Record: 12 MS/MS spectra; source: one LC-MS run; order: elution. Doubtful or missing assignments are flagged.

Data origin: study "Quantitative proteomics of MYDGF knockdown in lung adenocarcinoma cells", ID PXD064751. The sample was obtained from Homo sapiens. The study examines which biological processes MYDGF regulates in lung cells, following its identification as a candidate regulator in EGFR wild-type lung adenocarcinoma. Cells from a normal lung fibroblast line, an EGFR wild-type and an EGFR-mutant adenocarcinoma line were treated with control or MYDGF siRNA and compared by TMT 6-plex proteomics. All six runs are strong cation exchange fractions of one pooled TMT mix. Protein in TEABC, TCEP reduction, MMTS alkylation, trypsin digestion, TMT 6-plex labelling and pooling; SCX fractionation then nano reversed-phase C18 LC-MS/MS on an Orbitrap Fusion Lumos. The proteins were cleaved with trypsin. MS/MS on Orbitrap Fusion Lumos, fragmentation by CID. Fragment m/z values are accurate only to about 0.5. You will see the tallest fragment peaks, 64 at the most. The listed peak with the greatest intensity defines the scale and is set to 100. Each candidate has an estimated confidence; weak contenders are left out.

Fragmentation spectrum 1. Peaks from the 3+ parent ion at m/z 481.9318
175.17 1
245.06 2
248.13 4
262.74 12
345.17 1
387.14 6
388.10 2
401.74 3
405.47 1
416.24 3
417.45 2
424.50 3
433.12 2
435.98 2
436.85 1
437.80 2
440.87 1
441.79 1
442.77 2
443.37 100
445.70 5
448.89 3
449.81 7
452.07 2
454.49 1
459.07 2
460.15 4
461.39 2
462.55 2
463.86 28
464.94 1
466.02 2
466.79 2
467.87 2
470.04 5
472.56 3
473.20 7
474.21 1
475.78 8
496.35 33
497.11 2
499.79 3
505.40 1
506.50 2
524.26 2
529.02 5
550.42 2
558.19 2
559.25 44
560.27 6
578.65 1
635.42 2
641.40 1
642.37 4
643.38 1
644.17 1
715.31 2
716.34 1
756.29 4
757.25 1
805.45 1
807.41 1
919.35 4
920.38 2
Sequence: [+42.0106]-MRGLHPWHVLR
Chance of being right: 0.30
Other possibilities: [+229.1629]-DVDSRPEIQR, probability 0.15; anything else, probability 0.55
Interpreted peaks for the first candidate: 524.26: y4; 262.74: y4++; 635.42: b10++; 463.86: y7-H2O++; 475.78: precursor-H2O+++

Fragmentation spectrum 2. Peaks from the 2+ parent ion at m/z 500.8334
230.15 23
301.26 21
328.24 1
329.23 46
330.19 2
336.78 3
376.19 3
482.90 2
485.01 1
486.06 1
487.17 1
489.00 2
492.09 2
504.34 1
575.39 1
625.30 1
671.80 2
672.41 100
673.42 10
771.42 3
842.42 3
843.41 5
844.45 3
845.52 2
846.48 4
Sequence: no peptide assigned

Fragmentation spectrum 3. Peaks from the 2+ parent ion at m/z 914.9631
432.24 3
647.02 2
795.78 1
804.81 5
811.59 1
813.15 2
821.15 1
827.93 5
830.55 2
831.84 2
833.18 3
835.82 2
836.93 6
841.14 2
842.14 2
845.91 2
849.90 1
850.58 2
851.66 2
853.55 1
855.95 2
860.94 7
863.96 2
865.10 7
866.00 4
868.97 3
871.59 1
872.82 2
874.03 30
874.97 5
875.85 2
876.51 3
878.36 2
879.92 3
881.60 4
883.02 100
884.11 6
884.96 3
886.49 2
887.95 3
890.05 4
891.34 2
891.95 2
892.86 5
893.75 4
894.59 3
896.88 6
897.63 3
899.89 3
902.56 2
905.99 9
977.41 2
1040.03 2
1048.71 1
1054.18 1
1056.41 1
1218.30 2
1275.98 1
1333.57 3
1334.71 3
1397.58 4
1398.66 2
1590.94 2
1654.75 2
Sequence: [+229.1629]-TM[+15.9949]GYSVTAPEDTRR
Chance of being right: 0.90
Interpreted peaks: 432.24: y3; 1397.58: b11; 1654.75: b13; 1333.57: y12-H2O; 905.99: precursor-H2O++; 1398.66: b11 iso1

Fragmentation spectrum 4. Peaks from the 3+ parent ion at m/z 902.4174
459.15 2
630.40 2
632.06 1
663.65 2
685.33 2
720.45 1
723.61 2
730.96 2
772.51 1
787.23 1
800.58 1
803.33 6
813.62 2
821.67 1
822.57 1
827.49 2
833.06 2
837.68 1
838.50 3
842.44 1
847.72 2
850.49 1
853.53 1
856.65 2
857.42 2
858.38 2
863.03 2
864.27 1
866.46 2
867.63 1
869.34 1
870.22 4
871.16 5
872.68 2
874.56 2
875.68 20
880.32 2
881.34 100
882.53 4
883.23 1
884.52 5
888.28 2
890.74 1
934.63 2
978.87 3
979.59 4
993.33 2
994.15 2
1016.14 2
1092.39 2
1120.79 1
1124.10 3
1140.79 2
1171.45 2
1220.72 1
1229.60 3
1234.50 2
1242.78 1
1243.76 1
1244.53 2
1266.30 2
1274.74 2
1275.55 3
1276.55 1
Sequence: [+229.1629]-AWM[+15.9949]DRYEEANNNQYSEGVQR
Chance of being right: 0.90
Interpreted peaks: 838.50: y7; 978.87: y16++; 1124.10: b16++

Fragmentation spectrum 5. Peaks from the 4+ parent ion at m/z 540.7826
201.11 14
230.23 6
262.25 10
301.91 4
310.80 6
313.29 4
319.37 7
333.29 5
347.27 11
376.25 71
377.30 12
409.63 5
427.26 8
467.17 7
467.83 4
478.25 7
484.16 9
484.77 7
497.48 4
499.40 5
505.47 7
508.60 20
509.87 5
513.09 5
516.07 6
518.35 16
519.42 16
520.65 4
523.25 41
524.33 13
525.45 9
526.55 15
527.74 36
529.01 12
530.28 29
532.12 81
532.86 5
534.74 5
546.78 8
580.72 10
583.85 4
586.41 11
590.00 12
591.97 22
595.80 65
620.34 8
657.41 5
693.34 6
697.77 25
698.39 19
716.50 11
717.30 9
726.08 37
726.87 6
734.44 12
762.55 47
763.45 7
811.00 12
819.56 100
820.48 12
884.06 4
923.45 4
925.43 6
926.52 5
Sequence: [+229.1629]-FQASM[+15.9949]RSPNM[+15.9949]EPFK[+229.1629]
Chance of being right: 0.50
Other possibilities: anything else, probability 0.50
Interpreted peaks: 376.25: y1; 523.25: y2; 262.25: y2++; 620.34: y3; 310.80: y3++; 529.01: y11+++; 527.74: b7++; 819.56: b12++; 518.35: b7-H2O++; 524.33: y2 iso1

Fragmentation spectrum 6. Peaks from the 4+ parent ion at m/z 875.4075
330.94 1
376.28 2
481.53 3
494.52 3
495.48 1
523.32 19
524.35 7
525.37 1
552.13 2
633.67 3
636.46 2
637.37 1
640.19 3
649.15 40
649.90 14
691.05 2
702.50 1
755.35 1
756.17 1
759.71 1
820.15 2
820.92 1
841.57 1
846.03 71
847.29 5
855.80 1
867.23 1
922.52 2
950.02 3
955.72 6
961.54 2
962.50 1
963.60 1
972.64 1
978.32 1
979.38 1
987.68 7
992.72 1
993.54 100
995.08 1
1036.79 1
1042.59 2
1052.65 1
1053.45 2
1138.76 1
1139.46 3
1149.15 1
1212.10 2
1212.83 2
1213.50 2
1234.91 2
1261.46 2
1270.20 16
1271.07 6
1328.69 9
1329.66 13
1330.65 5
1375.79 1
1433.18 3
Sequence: [+229.1629]-TRYDSGQDLDEEGM[+15.9949]NM[+15.9949]GDFDPNNIFK[+229.1629]
Chance of being right: 0.90
Interpreted peaks: 376.28: y1; 523.32: y2; 481.53: y6++; 524.35: y2 iso1

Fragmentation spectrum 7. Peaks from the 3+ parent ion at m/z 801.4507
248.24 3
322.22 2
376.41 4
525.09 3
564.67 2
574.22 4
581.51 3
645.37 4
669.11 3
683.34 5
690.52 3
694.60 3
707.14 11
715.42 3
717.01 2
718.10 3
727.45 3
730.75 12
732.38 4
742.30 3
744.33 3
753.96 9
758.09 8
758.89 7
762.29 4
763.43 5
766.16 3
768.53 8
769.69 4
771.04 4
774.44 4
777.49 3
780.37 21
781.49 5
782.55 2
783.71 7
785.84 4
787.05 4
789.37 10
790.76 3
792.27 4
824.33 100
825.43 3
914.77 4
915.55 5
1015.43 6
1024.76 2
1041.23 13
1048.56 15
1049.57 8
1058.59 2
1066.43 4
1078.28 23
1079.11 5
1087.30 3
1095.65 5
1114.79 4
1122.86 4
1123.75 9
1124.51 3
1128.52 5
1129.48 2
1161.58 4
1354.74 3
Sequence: not identified

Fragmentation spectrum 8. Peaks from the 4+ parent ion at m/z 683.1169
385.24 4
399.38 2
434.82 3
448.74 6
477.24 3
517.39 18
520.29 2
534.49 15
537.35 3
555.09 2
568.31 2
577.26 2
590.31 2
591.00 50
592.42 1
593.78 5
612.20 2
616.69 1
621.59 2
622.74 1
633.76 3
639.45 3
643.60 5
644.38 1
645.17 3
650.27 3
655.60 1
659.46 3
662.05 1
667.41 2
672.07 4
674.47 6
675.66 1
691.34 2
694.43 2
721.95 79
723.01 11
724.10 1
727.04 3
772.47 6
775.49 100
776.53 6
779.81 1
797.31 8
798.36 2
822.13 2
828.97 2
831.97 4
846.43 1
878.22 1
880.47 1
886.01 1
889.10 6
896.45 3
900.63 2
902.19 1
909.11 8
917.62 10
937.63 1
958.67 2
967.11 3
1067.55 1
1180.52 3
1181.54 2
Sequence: no reliable match

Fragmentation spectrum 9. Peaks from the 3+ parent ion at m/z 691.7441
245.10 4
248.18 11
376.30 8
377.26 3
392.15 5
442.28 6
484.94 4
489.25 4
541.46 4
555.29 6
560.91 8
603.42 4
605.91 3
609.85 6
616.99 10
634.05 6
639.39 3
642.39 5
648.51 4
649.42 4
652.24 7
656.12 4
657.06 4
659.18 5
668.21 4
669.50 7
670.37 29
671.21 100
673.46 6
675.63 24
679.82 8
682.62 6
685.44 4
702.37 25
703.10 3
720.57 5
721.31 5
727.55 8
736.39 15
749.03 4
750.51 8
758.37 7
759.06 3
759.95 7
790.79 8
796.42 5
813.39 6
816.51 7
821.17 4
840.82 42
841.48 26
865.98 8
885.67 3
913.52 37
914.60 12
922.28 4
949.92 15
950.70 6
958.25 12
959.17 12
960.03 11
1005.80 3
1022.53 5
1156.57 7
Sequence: unknown

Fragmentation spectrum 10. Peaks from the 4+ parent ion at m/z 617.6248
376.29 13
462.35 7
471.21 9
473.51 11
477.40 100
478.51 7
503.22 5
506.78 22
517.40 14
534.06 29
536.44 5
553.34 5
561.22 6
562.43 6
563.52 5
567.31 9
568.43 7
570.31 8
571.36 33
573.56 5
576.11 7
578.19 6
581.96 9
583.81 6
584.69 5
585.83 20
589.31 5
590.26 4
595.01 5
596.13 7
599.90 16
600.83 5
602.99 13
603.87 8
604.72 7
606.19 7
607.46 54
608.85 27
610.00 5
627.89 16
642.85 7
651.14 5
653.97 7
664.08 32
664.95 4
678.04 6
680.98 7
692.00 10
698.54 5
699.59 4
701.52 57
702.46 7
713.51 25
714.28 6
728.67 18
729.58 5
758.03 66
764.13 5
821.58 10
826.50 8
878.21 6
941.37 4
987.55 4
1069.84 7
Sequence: [+229.1629]-TSVPVLDAELFIPPK[+229.1629]INR
Chance of being right: 0.99
Interpreted peaks: 477.40: y6++; 534.06: y7++; 607.46: y8++; 664.08: y9++; 728.67: y10++; 764.13: y11++; 821.58: y12++; 878.21: y13++; 585.83: y13+++; 517.40: b3; 713.51: b5; 826.50: b6; 506.78: b8++; 571.36: b9++; 627.89: b10++; 701.52: b11++; 758.03: b12++

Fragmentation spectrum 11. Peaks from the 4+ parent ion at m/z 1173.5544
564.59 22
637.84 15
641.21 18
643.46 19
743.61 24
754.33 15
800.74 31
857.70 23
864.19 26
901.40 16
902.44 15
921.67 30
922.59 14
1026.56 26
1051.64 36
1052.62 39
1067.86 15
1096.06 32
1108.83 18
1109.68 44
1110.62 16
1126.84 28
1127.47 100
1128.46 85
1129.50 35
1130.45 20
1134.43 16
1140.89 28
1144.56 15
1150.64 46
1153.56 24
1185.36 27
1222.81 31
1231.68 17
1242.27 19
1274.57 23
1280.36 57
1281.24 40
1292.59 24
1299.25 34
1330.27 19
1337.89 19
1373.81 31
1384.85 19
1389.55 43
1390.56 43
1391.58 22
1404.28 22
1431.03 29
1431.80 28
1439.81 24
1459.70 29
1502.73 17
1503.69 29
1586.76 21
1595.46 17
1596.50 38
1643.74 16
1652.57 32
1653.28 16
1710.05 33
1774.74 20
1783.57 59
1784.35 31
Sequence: no peptide assigned

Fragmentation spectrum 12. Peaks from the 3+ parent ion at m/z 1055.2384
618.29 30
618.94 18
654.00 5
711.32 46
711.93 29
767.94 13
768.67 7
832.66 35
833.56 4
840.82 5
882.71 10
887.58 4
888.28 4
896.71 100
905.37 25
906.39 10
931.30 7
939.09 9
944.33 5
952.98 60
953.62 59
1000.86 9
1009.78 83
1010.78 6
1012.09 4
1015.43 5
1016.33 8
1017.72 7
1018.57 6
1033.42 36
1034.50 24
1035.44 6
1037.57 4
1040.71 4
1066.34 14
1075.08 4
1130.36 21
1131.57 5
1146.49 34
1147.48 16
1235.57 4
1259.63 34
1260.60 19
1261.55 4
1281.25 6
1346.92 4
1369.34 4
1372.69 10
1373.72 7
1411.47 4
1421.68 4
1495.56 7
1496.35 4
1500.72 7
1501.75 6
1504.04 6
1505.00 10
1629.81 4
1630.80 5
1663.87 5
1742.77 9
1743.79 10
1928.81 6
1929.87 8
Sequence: not identified